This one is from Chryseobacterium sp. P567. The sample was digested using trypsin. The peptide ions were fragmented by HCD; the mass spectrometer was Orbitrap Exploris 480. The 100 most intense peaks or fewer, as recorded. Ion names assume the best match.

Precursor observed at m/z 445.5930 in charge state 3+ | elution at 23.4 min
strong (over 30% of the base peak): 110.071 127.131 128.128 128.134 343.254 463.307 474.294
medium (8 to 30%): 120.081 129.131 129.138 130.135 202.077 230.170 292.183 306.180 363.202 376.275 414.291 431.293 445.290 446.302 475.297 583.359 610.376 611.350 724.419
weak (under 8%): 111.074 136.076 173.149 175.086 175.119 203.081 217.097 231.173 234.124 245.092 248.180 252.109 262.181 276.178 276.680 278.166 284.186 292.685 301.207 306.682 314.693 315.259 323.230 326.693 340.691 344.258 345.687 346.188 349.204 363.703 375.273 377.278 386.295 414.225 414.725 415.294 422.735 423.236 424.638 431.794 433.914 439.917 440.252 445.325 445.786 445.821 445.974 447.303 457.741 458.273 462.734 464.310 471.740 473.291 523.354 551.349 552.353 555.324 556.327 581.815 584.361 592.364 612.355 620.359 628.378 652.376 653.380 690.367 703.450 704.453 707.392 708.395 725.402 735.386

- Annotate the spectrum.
  y1: 376.275
y2: 463.307
y3: 610.376
y4: 724.419
b1: 343.254
b2: 474.294
b3: 611.350
b3++: 306.180
b4: 725.402
b4++: 363.202
y3-H2O: 592.364
b4-H2O: 707.392
b6-NH3++: 471.740
a1: 315.259
a3: 583.359
precursor-NH3+++: 439.917
internal HN: 252.109
H immonium: 110.071
F immonium: 120.081
intact tag: 230.170
reporter: 127.131
reporter: 128.128
reporter: 128.134
reporter: 129.131
reporter: 129.138
reporter: 130.135
H immonium 13C: 111.074
intact tag 13C: 231.173
b3++ 13C: 306.682
b1 13C: 344.258
b4++ 13C: 363.703
y1 13C: 377.278
precursor-NH3+++ 13C: 440.252
y2 13C: 464.310
b2 13C: 475.297
a3 13C: 584.361
b3 13C: 612.355
b4-H2O 13C: 708.395

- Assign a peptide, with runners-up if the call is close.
  1. [+229.1629]-LMHNFSK[+229.1629] (0.99)

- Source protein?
  Acyl-CoA dehydrogenase (EU348_13355, A0A411DP89, Chryseobacterium indologenes), residues 35 to 41.

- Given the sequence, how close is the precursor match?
  The m/z calculates to 445.5934, so the error is -0.8 ppm.

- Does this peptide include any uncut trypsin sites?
  It has none.

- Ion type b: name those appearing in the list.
  b1, b2, b3 and b4.